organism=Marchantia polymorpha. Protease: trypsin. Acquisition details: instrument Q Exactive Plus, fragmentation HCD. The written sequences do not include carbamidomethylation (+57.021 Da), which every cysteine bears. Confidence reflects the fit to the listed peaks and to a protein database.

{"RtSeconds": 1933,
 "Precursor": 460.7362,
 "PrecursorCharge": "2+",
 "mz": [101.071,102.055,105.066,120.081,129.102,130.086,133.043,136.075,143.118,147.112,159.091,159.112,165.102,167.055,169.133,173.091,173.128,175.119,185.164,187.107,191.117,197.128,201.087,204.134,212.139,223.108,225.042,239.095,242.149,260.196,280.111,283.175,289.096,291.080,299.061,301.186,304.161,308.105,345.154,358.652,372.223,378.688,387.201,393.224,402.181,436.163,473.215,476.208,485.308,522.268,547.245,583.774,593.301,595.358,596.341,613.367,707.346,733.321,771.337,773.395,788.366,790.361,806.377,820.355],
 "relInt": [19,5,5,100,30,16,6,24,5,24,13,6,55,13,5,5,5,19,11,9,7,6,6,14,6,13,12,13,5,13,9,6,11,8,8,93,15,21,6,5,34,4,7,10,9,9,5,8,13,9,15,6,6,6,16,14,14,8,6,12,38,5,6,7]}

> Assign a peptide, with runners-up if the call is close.
FCQIAPGK (near certain, 99%)

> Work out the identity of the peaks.
147.112 y1
204.134 y2
301.186 y3
372.223 y4
485.308 y5
613.367 y6
773.395 y7
387.201 y7++
308.105 b2
436.163 b3
129.102 y1-H2O
130.086 y1-NH3
187.107 y2-NH3
283.175 y3-H2O
596.341 y6-NH3
378.688 y7-NH3++
280.111 a2
242.149 int QI
289.096 int CQ
402.181 int CQI
473.215 int CQIA
101.071 Imm-Q
120.081 Imm-F
133.043 Imm-C(cam)

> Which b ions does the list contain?
b2 and b3.

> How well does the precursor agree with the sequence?
Taking 460.7366 as the calculated m/z, the error equals -0.8 ppm.

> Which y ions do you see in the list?
y1, y2, y3, y4, y5, y6 and y7.

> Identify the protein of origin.
Isocitrate lyase (AXG93_4003s1240, A0A176WB41), residues 325 to 332; number of other genes with the same peptide: 1.